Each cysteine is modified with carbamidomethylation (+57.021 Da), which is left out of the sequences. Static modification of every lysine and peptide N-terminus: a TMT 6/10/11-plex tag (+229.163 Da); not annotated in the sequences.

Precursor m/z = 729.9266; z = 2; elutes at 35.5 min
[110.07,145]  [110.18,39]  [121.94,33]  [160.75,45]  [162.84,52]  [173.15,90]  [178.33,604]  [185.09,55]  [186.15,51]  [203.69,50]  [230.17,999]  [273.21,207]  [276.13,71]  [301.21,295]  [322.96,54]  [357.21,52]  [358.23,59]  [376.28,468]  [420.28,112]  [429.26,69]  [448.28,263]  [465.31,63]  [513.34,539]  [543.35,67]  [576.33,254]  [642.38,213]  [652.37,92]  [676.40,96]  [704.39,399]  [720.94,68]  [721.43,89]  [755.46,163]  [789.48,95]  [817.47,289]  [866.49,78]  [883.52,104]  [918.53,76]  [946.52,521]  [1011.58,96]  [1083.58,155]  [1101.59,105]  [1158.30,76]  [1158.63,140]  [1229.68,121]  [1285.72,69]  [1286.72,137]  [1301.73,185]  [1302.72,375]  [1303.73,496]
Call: AFQQLEHK - 0.99
Modifications: only the fixed ones; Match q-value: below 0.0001; Observed mass: 1457.839 Da; Residues the ladder does not order: none
Assigned peaks:
110.07,Imm-H
230.17,whole tag
273.21,a1
276.13,int(FQ)
301.21,b1
376.28,y1
420.28,a2
448.28,b2
513.34,y2
576.33,b3
642.38,y3
676.40,a4
704.39,b4
755.46,y4
789.48,a5
817.47,b5
866.49,y5-NH3
883.52,y5
918.53,a6
946.52,b6
1011.58,y6
1083.58,b7

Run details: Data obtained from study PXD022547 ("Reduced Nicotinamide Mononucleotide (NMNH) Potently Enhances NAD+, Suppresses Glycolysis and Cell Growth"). organism=Homo sapiens. Conditions of this sample: material: cultured cells. Protease for the digest: trypsin. Tandem mass spectra were obtained on Orbitrap Fusion Lumos by means of HCD fragmentation.